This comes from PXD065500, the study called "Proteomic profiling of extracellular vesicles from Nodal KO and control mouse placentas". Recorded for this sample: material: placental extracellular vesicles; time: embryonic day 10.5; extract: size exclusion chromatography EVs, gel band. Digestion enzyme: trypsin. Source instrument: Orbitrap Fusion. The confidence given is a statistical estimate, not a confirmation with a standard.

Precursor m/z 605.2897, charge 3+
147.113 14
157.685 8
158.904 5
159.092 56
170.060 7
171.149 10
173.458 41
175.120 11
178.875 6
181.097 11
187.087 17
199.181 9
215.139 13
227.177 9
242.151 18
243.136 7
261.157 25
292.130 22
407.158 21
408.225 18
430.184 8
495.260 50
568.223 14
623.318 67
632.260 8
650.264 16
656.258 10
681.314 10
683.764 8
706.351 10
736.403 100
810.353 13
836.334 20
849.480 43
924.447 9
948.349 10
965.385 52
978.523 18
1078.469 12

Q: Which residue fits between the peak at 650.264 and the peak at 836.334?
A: Gap: 186.070 | Match: tryptophan (W) | Residue mass: 186.079

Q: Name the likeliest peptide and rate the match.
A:
  YQDWGWEILQSFNK 99%

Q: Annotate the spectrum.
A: 147.11 = y1+; 159.09 = imm. W; 199.18 = int(IL-CO); 215.14 = int(EI-CO); 227.18 = int(IL); 242.15 = int(LQ); 243.14 = int(EI); 261.16 = y2+; 292.13 = b2+; 407.16 = b3+; 408.23 = y3+; 430.18 = int(WGW); 495.26 = y4+; 623.32 = y5+; 650.26 = b5+; 736.40 = y6+; 836.33 = b6+; 849.48 = y7+; 948.35 = b7-NH3+; 965.39 = b7+; 978.52 = y8+; 1078.47 = b8+

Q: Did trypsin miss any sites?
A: The peptide contains none.

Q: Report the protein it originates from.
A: Endoplasmic reticulum mannosyl-oligosaccharide 1,2-alpha-mannosidase (Man1b1, A2AJ15), residues 575 to 588.

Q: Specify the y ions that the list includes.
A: y1, y2, y3, y4, y5, y6, y7 and y8.